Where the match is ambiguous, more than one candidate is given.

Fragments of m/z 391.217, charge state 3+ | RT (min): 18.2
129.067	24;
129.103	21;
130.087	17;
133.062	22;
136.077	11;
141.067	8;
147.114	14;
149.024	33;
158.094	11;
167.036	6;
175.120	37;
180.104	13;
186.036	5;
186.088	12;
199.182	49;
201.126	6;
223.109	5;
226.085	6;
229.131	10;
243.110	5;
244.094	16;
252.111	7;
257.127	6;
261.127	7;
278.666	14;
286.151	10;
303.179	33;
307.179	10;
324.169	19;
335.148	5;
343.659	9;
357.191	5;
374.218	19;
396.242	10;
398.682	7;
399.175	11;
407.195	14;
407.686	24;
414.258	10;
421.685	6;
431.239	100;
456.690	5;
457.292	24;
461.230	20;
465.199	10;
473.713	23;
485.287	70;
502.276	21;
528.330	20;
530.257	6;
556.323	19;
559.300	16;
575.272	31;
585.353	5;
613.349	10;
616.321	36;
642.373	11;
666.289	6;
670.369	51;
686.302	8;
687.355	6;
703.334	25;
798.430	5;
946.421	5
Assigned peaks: 129.067 int. AG | 158.094 y1-NH3 | 175.120 y1 | 186.088 int. AGG | 229.131 y2-NH3 | 243.110 int. GGAG | 257.127 int. AAGG | 278.666 b6(2+) | 286.151 y3-NH3 | 303.179 y3 | 307.179 b7(2+) | 357.191 y4-NH3 | 374.218 y4 | 396.242 b4-H2O | 431.239 y5 | 457.292 a5 | 485.287 b5 | 502.276 y6 | 528.330 a6 | 556.323 b6 | 559.300 y7 | 585.353 a7 | 613.349 b7 | 616.321 y8 | 642.373 a8 | 670.369 b8 | 687.355 y9 | 798.430 b10
Top candidate: RAVSAAGGAGAGAR [high, 99%]
PTMs: none | Elemental formula: C46H82N20O16 | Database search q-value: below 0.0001 | Source protein: Hypoxia up-regulated protein 1 (101746297, A0A1L6UW57) | Protein's organism: Bombyx mori

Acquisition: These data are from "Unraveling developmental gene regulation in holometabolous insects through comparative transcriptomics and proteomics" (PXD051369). The sample material stems from Bombyx mori. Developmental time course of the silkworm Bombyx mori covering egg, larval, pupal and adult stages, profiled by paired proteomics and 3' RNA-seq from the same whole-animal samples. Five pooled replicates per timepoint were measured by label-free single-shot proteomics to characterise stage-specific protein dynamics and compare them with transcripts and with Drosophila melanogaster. Sample conditions: material: whole animal; time: egg, freshly laid (white); stage: egg. Protein cleavage by trypsin. Instrument: Orbitrap Exploris 480; fragmentation: HCD.